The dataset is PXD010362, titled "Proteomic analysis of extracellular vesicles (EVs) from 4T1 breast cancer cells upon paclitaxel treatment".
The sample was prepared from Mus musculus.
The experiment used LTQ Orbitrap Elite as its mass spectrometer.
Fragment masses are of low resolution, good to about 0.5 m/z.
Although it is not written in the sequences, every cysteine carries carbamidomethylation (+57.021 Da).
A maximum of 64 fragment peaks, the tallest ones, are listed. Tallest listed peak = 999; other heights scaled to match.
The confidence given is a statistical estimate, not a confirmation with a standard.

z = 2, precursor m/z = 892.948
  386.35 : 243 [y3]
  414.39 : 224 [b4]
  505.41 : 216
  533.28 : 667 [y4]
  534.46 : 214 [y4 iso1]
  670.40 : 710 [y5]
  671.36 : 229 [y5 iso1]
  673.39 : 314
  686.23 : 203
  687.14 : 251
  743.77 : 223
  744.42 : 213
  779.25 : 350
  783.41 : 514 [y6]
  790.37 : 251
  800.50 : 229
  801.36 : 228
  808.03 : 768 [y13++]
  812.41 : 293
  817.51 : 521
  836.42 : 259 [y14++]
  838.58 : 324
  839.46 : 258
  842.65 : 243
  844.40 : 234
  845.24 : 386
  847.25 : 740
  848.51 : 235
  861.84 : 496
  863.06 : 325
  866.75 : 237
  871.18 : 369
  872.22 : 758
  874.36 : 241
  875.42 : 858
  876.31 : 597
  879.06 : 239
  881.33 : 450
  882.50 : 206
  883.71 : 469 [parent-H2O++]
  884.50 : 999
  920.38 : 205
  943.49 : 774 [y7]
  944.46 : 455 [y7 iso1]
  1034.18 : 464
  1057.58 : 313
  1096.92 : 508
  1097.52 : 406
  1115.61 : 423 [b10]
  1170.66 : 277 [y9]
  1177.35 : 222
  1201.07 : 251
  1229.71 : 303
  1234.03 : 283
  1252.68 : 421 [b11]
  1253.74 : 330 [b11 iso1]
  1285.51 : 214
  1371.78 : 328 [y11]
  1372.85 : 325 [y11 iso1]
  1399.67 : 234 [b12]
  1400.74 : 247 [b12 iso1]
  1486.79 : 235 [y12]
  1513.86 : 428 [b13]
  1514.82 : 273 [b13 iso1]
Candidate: LGKDSNNLCLHFNPR - very strong
Modified residues: only the fixed ones | Formula: C76H121N25O23S | Source protein: Galectin-1 (Lgals1, P16045) | Position in protein: 35-49 | Species: Mus musculus | Stretches of unproven order: S5-N6, N7-L8, P14-R15